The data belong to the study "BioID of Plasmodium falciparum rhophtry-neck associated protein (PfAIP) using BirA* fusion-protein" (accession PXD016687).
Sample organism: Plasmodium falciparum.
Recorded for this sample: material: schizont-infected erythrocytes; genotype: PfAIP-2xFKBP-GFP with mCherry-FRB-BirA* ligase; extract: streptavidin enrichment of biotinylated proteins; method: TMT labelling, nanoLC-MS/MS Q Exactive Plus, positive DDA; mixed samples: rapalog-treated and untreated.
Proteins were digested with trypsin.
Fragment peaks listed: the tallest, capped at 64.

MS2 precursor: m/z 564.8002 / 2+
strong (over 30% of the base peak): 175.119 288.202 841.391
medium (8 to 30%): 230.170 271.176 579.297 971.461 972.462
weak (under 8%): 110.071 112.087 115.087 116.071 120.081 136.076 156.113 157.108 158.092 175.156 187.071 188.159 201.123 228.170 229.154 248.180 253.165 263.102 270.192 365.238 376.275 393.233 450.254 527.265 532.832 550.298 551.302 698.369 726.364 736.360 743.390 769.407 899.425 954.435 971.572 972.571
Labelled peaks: y1 (175.12), y2 (288.20), y4 (550.30), y6 (736.36), b1 (393.23), b2 (450.25), b3 (579.30), b4 (726.36), b5 (841.39), y1-H2O (157.11), y1-NH3 (158.09), y2-H2O (270.19), y2-NH3 (271.18), a1 (365.24), a3 (551.30), a4 (698.37), int. GE (187.07), int. FD (263.10), R-NH3 immonium (112.09), F immonium (120.08), Y immonium (136.08), whole tag (230.17)
What it could be:
- [+229.1629]-YGEFDLR, good, 95%
Molecular formula: C49[13C]4H78N11[15N]O15
Calculated monoisotopic mass: 1127.5814 Da
Precursor mass error: +3.9 ppm
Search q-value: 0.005
Species: Plasmodium falciparum
Observed mass: 1127.586 Da
Order taken from the database: none